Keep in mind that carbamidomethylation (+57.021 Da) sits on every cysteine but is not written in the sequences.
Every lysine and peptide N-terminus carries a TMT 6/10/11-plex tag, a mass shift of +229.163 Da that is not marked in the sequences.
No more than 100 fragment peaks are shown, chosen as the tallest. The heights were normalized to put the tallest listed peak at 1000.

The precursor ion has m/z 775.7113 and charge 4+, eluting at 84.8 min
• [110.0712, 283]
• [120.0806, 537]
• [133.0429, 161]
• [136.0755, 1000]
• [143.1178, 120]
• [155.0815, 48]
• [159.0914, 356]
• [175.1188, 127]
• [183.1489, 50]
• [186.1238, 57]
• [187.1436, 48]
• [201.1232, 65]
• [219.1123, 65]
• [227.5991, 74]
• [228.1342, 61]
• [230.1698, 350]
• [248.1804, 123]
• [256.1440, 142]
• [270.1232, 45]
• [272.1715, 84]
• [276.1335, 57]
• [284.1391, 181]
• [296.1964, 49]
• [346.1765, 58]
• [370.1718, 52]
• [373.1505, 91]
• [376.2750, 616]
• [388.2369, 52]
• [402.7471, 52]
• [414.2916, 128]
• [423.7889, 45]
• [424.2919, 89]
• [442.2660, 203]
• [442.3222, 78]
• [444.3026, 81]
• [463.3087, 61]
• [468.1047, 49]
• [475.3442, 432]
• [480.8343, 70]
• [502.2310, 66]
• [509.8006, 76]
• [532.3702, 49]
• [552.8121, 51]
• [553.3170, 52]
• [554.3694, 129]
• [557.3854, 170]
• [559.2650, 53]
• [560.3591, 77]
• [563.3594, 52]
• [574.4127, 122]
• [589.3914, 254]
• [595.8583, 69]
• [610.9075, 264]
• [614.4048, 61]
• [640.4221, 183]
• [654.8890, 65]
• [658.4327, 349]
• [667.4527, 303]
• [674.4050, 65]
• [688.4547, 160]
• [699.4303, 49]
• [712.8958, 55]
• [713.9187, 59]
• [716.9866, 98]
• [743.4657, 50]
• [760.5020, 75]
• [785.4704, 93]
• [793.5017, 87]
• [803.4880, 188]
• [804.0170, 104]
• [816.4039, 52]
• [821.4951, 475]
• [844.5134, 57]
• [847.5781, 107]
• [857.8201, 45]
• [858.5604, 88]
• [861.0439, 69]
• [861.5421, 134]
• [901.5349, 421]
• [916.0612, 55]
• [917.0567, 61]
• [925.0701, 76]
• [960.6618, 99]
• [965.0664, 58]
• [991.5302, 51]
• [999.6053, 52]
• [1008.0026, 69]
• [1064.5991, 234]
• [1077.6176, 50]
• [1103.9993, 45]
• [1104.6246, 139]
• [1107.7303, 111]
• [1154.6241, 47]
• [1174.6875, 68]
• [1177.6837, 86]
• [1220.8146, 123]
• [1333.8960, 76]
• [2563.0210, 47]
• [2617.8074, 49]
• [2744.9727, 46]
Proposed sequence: TIITYPWFQNSSVILFLNKK
Confidence in the match: confident, 99%
Chemical formula: C141[13C]12H238N29[15N]3O35
Calculated monoisotopic mass: 3098.8141 Da
Mass error: +0.6 ppm
Cleavages seen: 16 of 19
Identified fragments: [(376.2750, "y1"), (847.5781, "y3"), (424.2919, "y3++"), (960.6618, "y4"), (480.8343, "y4++"), (1107.7303, "y5"), (554.3694, "y5++"), (1220.8146, "y6"), (610.9075, "y6++"), (1333.8960, "y7"), (667.4527, "y7++"), (716.9866, "y8++"), (760.5020, "y9++"), (804.0170, "y10++"), (861.0439, "y11++"), (925.0701, "y12++"), (444.3026, "b2"), (557.3854, "b3"), (658.4327, "b4"), (821.4951, "b5"), (1104.6246, "b7"), (916.0612, "y12-H2O++"), (640.4221, "b4-H2O"), (803.4880, "b5-H2O"), (793.5017, "a5"), (228.1342, "internal LN"), (256.1440, "internal PW-CO"), (276.1335, "internal FQ"), (284.1391, "internal PW"), (559.2650, "internal PWFQ"), (120.0806, "immonium F"), (136.0755, "immonium Y"), (159.0914, "immonium W"), (230.1698, "intact tag"), (861.5421, "y11++ 13C")]

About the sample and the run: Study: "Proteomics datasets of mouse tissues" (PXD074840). The sample analysed here came from Mus musculus. Conditions of this sample: strain: C57BL/6N; sex: male and female mixed in TMT set. Enzyme used for proteolysis: trypsin. Fragmentation by HCD; spectra measured on Orbitrap Exploris 240.